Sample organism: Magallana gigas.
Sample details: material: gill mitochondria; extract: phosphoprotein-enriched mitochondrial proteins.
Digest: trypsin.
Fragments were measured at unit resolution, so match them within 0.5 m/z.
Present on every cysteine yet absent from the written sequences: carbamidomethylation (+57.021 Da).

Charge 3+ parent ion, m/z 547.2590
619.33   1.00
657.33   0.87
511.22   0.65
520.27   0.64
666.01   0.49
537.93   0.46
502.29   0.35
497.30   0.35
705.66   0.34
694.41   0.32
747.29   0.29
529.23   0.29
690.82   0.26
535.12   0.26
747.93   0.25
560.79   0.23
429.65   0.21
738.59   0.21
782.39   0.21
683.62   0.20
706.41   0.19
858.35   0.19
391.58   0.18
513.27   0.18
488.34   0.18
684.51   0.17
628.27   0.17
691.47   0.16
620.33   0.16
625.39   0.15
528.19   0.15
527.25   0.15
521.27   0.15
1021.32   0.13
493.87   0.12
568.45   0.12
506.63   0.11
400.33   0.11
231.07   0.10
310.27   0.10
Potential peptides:
* RNELDDDYVEMLK (very high)
Modifications: none | Elemental formula: C69H110N18O26S | Bonds covered: 9 of 12 | Neutral mass: 1638.755 Da | Residues whose order the peaks leave open: R1-E3
What each peak is: [(520.27, "y4"), (619.33, "y5 +V"), (310.27, "y5^2"), (782.39, "y6 +Y"), (391.58, "y6^2"), (506.63, "y8^2 +DD"), (400.33, "b3 +RNE"), (513.27, "b4 +L"), (628.27, "b5 +D"), (858.35, "b7 +DD"), (429.65, "b7^2"), (1021.32, "b8 +Y"), (511.22, "b8^2"), (560.79, "b9^2 +V"), (625.39, "b10^2 +E"), (690.82, "b11^2 +M"), (747.29, "b12^2 +L"), (502.29, "b8-18^2 or y4-18"), (521.27, "y4 isotope"), (620.33, "y5 isotope")]